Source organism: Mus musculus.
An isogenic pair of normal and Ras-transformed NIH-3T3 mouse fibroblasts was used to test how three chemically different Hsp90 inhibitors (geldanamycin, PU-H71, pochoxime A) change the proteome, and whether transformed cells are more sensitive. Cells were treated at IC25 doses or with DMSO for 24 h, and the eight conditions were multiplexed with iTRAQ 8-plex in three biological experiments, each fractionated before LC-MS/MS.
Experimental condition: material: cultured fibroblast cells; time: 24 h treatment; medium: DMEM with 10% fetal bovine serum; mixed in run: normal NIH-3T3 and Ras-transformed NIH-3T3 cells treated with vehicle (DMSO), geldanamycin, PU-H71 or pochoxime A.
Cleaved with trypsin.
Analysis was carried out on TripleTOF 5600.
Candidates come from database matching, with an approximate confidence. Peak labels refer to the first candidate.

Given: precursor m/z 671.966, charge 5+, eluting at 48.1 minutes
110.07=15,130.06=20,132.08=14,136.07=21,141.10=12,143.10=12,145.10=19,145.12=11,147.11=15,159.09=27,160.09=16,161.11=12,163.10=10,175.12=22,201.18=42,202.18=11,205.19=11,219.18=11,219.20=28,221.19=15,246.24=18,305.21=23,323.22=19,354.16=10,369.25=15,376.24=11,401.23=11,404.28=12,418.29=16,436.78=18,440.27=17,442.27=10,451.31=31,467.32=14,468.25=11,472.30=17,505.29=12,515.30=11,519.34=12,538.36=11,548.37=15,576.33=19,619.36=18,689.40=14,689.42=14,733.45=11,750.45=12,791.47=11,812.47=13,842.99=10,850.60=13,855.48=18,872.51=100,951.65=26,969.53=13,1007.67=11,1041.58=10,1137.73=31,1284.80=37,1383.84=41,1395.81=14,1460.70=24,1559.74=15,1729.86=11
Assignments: {"y1": 175.12, "y5": 619.36, "y7": 872.51, "y12": 1460.70, "y13": 1559.74, "y15": 1729.86, "b1(2+)": 369.25, "b2": 850.60, "b3": 951.65, "b4": 1137.73, "b5": 1284.80, "b6": 1383.84, "y7-17": 855.48, "y8-18": 969.53, "b3-18(2+)": 467.32, "int. PRF": 401.23, "imm(W)": 159.09, "cleaved tag": 305.21}
Leading candidate: (+304.21)-K(+304.21)LTWFVNEGLVDGWDDPRFPTVR
Certainty: 99%
Molecular formula: C142[13C]14H235N39[15N]2O41 | Bonds covered: 12 of 22 | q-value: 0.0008 | Protein match: Bifunctional glutamate/proline--tRNA ligase (Eprs1, Q8CGC7) | Protein positions: 437-459 | Organism: Mus musculus | Neutral mass: 3354.794 Da | Order not shown by the fragments: N7-E8, G9-L10, D12-D16, P17-R18, F19-V22